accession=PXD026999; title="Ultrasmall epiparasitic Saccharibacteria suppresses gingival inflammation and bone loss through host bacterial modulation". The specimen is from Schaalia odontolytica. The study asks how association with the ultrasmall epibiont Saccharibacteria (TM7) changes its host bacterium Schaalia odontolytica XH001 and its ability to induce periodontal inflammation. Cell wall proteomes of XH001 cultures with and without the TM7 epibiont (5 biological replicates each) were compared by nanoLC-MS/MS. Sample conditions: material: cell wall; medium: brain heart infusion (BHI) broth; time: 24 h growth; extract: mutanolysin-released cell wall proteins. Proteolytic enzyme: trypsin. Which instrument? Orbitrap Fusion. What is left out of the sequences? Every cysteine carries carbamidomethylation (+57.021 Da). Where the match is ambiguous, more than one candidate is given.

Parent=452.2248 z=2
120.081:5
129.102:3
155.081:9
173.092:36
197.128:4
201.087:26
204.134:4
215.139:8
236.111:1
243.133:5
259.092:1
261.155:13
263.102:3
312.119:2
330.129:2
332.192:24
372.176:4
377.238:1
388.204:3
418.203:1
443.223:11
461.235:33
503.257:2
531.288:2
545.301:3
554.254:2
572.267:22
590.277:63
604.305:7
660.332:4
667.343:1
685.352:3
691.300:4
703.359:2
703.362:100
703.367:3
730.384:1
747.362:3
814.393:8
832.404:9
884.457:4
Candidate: AEIEEAGGK
Chance of being right: 99%
Mods: none
Precursor error: +0.6 ppm
Matched intensity: 81%
Bonds covered: 7 of 8
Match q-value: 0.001
Neutral mass: 902.435 Da
Matched peaks: y_2 (204.134); y_3 (261.155); y_4 (332.192); y_5 (461.235); y_6 (590.277); y_7 (703.362); y_8 (832.404); b_2 (201.087); y_1-H2O (129.102); y_7-H2O (685.352); y_8-H2O (814.393); a_2 (173.092); prec-H2O^2 (443.223); internal EI-CO (215.139); internal EI (243.133); internal EE (259.092); internal EEA-H2O (312.119); internal EEA (330.129); internal EIE (372.176)